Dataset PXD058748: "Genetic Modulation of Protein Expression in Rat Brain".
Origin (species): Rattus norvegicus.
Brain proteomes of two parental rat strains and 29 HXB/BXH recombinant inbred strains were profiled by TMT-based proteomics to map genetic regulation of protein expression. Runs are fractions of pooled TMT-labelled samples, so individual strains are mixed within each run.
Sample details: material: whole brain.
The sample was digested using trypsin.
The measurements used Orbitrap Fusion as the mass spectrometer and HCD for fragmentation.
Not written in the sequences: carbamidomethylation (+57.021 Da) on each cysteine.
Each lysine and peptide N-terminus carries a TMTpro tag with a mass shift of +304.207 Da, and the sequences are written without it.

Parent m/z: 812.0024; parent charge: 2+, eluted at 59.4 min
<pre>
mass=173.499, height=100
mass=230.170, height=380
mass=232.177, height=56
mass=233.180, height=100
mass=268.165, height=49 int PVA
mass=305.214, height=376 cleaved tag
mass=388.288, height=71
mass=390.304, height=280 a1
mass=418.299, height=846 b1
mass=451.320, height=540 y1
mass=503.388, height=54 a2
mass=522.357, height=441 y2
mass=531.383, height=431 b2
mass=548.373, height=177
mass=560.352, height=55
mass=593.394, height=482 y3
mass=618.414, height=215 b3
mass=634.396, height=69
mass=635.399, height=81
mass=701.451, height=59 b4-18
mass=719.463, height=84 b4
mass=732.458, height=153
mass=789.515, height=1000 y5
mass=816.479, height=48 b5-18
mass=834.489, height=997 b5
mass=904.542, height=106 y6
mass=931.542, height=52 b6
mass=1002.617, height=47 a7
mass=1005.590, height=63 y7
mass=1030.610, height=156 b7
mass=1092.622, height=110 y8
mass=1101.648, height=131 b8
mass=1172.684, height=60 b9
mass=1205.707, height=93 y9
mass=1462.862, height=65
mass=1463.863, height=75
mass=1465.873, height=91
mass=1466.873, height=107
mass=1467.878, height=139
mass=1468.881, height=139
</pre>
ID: LLSTDPVAAK, near certain
Molecular formula: C61[13C]14H129N13[15N]4O21 | Theoretical neutral mass: 1621.9900 Da | Precursor error: +0.2 ppm | Matched intensity: 78% | Bond coverage: 9 of 9 | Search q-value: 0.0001 | Measured neutral mass: 1621.990 Da | Residues the ladder does not order: none